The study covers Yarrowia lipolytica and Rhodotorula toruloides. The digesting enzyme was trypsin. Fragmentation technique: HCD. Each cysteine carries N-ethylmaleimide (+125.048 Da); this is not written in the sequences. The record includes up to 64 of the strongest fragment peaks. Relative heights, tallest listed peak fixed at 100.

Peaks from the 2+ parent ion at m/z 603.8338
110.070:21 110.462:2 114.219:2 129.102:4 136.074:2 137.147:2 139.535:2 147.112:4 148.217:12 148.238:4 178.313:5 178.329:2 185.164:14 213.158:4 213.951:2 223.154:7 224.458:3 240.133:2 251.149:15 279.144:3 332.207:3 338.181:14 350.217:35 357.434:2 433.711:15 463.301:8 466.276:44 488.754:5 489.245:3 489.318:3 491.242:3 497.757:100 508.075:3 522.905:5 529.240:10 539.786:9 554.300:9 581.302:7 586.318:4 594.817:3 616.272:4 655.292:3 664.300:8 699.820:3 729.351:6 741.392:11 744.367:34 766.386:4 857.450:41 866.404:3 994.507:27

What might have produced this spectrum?
VIHLYDYRK
Chance of being right: 0.99

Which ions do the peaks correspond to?
- y1, 147.112
- y3, 466.276
- y4, 581.302
- y5, 744.367
- y6, 857.450
- y7, 994.507
- y7++, 497.757
- y8++, 554.300
- b2, 213.158
- b3, 350.217
- b4, 463.301
- b6, 741.392
- y1-H2O, 129.102
- y7-H2O++, 488.754
- y7-NH3++, 489.245
- b3-H2O, 332.207
- a2, 185.164
- internal-IH-CO, 223.154
- internal-IH, 251.149
- internal-HLYD, 529.240
- H immonium, 110.070
- Y immonium, 136.074

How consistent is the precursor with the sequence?
That is an error of -2.2 ppm, since the calculated m/z is 603.8351.